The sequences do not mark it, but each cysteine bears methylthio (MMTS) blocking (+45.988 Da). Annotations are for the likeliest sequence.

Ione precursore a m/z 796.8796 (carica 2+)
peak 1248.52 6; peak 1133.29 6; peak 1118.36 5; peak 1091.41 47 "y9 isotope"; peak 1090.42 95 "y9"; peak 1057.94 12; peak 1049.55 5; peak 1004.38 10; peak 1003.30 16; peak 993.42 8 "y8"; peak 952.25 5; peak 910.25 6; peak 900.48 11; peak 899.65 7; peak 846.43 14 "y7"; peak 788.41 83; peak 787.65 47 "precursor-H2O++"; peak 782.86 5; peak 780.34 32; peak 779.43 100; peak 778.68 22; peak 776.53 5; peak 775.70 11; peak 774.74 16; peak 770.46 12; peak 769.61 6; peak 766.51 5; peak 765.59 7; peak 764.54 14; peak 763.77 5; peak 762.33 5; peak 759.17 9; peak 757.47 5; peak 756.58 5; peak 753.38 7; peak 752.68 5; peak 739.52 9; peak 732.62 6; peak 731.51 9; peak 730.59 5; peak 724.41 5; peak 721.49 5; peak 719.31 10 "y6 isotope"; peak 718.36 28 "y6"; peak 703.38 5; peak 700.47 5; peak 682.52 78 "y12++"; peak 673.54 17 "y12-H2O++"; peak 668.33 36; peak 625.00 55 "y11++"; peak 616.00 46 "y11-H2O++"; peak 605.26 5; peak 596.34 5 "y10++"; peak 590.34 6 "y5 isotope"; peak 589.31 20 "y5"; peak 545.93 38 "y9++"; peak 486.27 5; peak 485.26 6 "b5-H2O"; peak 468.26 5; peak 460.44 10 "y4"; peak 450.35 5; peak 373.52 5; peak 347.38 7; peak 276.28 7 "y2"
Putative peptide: NDDGTPFKEELATR (near certain, 99%)
Modified residues: none | Theoretical neutral mass: 1591.7478 Da | Precursor mass error: -2.0 ppm | Explained intensity: 49% | Bond coverage: 10 of 13 | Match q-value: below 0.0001 | Source protein: Signal recognition particle 19 kDa protein (BEMITA_LOCUS13323, A0A9P0F7C5) | Residues the ladder does not order: N1-D2, L11-A12, T13-R14

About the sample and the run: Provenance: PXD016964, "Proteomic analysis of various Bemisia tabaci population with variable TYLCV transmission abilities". Source species: Bemisia tabaci. Conditions of this sample: material: whole adult insects; medium: cotton seedlings. Proteolysis was carried out with trypsin. The spectra were recorded on LTQ Orbitrap Velos. Low-resolution MS/MS; allow 0.5 m/z on fragment masses.